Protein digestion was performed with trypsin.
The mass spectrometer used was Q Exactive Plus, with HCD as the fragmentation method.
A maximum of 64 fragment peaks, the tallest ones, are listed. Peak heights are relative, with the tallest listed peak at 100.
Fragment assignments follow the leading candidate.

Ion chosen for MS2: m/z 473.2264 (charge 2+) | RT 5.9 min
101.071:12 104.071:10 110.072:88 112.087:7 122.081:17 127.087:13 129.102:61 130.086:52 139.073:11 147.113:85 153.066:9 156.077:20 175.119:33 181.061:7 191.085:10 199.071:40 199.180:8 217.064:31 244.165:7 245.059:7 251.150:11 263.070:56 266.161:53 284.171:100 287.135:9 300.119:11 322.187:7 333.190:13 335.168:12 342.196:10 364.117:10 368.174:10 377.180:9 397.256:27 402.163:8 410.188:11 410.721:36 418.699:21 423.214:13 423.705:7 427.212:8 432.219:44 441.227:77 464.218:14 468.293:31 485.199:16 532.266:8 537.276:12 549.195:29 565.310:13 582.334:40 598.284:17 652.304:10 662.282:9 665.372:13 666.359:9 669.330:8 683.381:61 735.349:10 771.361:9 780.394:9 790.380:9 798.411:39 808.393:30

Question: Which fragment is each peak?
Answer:
147.113	y1+ +K
284.171	y2+ +H
397.256	y3+ +I
468.293	y4+ +A
582.334	y5+ +N
683.381	y6+ +T
342.196	y6++
798.411	y7+ +D
263.070	b2+ +M(+15.99)D
364.117	b3+ +T
549.195	b5+ +NA
662.282	b6+ +I
129.102	y1-H2O+
130.086	y1-NH3+
266.161	y2-H2O+
565.310	y5-NH3+
665.372	y6-H2O+
666.359	y6-NH3+
333.190	y6-H2O++
780.394	y7-H2O+
199.071	b2-CH4SO+
245.059	b2-H2O+
300.119	b3-CH4SO+
485.199	b5-CH4SO+
598.284	b6-CH4SO+
441.227	prec-CH4SO++
464.218	prec-H2O++
251.150	int. IH
287.135	int. TNA
322.187	int. AIH
402.163	int. DTNA
110.072	H immonium

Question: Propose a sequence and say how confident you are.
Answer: M(+15.99)DTNAIHK
P(correct): 99%
Close rivals: n/a

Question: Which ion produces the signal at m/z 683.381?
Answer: Assignment for m/z 683.381: y6+, i.e. the last 6 residues (TNAIHK), charge 1+.